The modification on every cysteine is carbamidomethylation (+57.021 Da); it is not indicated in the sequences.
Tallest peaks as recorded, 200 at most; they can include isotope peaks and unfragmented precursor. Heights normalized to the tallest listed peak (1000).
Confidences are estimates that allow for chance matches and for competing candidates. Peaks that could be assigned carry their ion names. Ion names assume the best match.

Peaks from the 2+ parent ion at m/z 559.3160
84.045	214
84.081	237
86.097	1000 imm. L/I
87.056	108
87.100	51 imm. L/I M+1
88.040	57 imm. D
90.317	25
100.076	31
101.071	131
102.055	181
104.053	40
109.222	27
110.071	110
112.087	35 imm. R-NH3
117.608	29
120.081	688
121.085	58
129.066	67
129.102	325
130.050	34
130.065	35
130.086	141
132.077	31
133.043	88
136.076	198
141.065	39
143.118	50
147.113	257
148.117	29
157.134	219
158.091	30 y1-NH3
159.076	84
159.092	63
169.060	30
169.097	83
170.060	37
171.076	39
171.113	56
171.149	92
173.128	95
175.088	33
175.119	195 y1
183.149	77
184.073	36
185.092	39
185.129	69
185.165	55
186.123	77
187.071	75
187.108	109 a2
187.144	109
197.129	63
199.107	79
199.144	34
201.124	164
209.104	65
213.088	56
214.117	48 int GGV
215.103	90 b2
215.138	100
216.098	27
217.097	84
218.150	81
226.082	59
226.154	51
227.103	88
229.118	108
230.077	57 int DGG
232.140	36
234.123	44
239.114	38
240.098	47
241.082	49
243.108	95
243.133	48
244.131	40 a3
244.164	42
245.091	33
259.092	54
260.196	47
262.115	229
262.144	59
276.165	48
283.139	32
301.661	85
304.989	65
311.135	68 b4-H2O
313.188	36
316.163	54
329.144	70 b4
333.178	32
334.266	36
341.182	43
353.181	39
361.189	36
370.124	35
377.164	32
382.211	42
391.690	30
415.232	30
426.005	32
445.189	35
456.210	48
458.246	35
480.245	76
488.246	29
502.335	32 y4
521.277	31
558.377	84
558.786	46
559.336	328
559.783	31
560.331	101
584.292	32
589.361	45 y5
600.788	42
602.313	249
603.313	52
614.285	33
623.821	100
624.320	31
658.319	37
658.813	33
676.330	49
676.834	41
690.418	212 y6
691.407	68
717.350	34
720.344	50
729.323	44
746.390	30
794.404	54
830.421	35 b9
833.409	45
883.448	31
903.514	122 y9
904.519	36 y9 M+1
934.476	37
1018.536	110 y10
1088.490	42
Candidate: VDGGVTSLTLR
Assignment confidence: 99%
Lower-ranked matches: none
Calculated monoisotopic mass: 1116.6139 Da | Precursor error: +3.2 ppm | Neutral mass: 1116.617 Da | Order not fixed by the main ion series: L8-T9

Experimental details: Protease used: trypsin. Peptides were fragmented with HCD and the spectra were recorded on Q Exactive HF-X.